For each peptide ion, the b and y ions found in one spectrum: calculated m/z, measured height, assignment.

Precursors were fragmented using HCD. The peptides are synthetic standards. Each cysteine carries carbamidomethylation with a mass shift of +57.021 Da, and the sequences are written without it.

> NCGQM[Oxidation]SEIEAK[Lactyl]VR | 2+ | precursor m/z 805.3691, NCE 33
175.119/355 y1
274.187/195 y2
275.081/33 b2
332.102/527 b3
474.303/209 y3
545.341/470 y4
575.792/26 y9(2+)
674.383/635 y5
787.467/579 y6
916.510/419 y7
1003.542/1000 y8
1150.577/403 y9
1278.636/78 y10
1335.657/347 y11

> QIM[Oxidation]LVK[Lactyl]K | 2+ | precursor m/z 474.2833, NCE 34
147.113/271 y1
242.150/61 b2
347.229/1000 y2
353.712/40 y5(2+)
389.185/26 b3
410.254/12 y6(2+)
446.297/431 y3
559.381/374 y4
706.417/263 y5
819.501/29 y6

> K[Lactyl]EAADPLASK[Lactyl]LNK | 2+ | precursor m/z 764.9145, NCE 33
147.113/139 y1
261.156/129 y2
330.166/520 b2
374.240/89 y3
401.203/547 b3
471.785/35 y8(2+)
472.240/83 b4
574.356/96 y4
587.267/174 b5
661.388/221 y5
732.425/186 y6
845.509/40 y7
942.562/1000 y8
955.473/18 b9
1057.589/290 y9
1128.626/233 y10
1155.589/12 b10
1199.663/445 y11
1328.706/92 y12

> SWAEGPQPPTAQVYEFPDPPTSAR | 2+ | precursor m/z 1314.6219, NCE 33
175.119/44 y1
274.119/47 b2
474.198/27 b4
531.220/17 b5
531.289/15 y5
628.341/1000 y6
756.331/21 b7
840.421/66 y8
936.960/122 y17(2+)
987.489/47 y9
1279.595/57 y11
1506.722/31 y13
1775.860/20 y16
1872.913/58 y17